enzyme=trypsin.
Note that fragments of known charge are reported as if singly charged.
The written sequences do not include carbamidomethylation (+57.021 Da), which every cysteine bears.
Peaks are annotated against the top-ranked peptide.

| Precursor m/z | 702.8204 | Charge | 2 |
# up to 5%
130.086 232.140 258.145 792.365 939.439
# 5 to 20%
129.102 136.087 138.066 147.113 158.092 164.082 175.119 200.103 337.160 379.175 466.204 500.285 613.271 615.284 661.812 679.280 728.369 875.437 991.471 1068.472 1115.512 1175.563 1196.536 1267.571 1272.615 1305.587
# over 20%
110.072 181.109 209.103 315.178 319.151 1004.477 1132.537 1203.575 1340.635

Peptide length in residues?
It has 12 residues.

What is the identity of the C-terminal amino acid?
Arginine (R)

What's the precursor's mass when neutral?
1403.626 Da. Working: subtract the proton mass 1.00728 from the m/z, then multiply by 2.

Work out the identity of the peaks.
110.072 = immonium H; 158.092 = y_1-NH3+; 175.119 = y_1+; 181.109 = a_2+; 200.103 = int AQ; 209.103 = b_2+; 232.140 = y_2+; 315.178 = y_3-CH4SO+; 319.151 = b_3-H2O+; 337.160 = b_3+; 379.175 = y_3+; 466.204 = b_4+; 613.271 = b_5+; 615.284 = y_6-CH4SO+; 679.280 = y_6+; 728.369 = y_7-CH4SO+; 792.365 = y_7+; 875.437 = y_8-CH4SO+; 939.439 = y_8+; 1004.477 = y_9-CH4SO+; 1068.472 = y_9+; 1132.537 = y_10-CH4SO+; 1196.536 = y_10+; 1203.575 = y_11-CH4SO+; 1267.571 = y_11+

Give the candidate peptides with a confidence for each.
HAQEFLNADM(+15.99)GR (high, 99%)

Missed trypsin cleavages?
Count: 0.

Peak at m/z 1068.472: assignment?
For m/z 1068.472, the assignment is y_9+: the last 9 residues (EFLNADMGR), charge 1+.

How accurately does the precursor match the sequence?
That is an error of +0.7 ppm, since the calculated m/z is 702.8199.